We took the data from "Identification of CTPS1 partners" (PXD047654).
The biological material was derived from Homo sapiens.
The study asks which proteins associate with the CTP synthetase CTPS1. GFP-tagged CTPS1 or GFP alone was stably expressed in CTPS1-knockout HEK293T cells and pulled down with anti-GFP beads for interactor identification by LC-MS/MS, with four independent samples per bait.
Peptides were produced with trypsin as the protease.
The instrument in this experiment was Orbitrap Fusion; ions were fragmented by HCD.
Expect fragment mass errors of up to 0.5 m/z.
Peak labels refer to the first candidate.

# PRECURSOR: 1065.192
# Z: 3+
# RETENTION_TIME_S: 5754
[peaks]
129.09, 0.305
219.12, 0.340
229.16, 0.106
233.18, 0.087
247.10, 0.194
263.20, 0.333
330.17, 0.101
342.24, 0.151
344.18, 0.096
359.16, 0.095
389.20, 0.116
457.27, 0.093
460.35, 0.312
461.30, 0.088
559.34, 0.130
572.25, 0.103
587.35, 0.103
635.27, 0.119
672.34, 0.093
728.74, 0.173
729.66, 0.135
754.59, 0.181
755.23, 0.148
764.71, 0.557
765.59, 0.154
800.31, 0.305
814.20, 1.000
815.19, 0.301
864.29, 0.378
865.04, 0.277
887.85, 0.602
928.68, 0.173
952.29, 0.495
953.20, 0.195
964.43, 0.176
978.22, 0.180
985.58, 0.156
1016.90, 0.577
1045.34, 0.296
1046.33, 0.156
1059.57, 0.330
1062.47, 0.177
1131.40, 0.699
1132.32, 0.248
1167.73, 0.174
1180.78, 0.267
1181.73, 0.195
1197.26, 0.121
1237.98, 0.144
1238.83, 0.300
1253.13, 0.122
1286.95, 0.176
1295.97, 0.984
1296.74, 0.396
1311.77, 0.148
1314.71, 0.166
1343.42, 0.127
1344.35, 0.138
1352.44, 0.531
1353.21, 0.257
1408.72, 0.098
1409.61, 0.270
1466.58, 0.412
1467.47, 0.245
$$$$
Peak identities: 263.20 y2; 389.20 b3; 460.35 b4; 461.30 b4 isotope; 635.27 b18^3+; 754.59 b22^3+; 764.71 b15^2+; 800.31 b7; 814.20 b16^2+; 864.29 b25^3+; 887.85 b17^2+; 928.68 b8; 952.29 b18^2+; 978.22 b28^3+; 1016.90 b19^2+; 1045.34 b20^2+; 1059.57 precursor-H2O^3+; 1131.40 b22^2+; 1180.78 b23^2+; 1237.98 b24^2+; 1286.95 b25-H2O^2+; 1295.97 b25^2+; 1343.42 b26-H2O^2+; 1352.44 b26^2+; 1408.72 b27^2+; 1466.58 b28^2+
Possible identities:
1. KFLAPKDKPSGDTAAVFEEGGDVDDLLDMI [secure]
Theoretical neutral mass: 3192.5537 Da; Share of listed intensity explained: 58%; Bond coverage: 17 of 29; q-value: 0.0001; Taxon: Homo sapiens; Stretches of unproven order: K1-L3, P5-D7, P9-A15, G21-D22, M29-I30